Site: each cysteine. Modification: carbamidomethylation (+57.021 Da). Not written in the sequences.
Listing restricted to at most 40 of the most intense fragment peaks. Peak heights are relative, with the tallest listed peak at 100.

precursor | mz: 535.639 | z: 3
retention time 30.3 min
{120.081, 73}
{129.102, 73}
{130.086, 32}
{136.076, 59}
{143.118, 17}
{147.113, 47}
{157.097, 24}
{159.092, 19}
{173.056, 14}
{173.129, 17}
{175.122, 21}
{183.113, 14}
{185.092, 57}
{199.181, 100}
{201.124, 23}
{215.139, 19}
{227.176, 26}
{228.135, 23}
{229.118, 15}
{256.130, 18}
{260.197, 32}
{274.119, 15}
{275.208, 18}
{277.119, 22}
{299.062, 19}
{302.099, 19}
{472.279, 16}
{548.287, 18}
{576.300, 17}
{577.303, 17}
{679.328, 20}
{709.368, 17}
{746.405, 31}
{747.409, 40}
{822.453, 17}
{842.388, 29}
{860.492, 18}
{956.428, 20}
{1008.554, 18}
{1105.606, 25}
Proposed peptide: LITTAPSVIYHVYK [99%]
Modified residues: none
Formula: C77H121N17O20
Calculated monoisotopic mass: 1603.8974 Da
Explained intensity: 39%
Backbone bonds with an ion: 6 of 13
Measured neutral mass: 1603.895 Da
Fragment assignments:
147.113  y1
709.368  y5
822.453  y6
1008.554  y8
1105.606  y9
227.176  b2
129.102  y1-H2O
130.086  y1-NH3
199.181  a2
256.130  int APS
136.076  immonium Y

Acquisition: The proteins had been digested by trypsin. How were the spectra acquired? On Q Exactive HF, using HCD.